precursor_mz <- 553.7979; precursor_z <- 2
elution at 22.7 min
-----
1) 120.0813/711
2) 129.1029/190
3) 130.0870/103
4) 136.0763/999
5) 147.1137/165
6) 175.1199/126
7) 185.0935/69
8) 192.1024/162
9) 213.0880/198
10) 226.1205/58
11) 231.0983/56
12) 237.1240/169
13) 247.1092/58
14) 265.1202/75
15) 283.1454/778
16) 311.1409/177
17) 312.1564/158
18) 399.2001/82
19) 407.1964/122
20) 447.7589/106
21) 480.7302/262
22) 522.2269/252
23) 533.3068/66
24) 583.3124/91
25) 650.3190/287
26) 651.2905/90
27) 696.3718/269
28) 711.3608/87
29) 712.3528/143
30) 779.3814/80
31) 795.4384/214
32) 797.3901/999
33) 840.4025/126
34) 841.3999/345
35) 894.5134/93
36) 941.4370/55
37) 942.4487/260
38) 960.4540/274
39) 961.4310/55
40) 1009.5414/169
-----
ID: PDVVYKTER
Probability: 0.99
Calculated monoisotopic mass: 1105.5768 Da; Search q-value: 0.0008; Source protein: Protein translocase subunit SecA (secA, A0A6N7ITZ6); Protein positions: 404-412; Measured neutral mass: 1105.581 Da; Peptide ends: one end was not made by the enzyme; Stretches of unproven order: K6-E8
Ion assignments: 175.12 = y1+ +R, 533.31 = y4+ +KTE, 696.37 = y5+ +Y, 795.44 = y6+ +V, 894.51 = y7+ +V, 447.76 = y7++, 1009.54 = y8+ +D, 213.09 = b2+ +PD, 312.16 = b3+ +V, 185.09 = a2+, 136.08 = Imm-Y

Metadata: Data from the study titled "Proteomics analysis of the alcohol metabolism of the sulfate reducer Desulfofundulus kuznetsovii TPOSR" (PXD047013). Taxon: Desulfofundulus sp. TPOSR. Recorded for this sample: strain: TPOSR (DSM 110707); genome: GCF_011393055.1; material: cells; treatment: lactate (20 mM) as electron donor; time: mid-exponential phase. The protein sample was treated with trypsin for digestion. MS/MS on Orbitrap Exploris 480, fragmentation by HCD.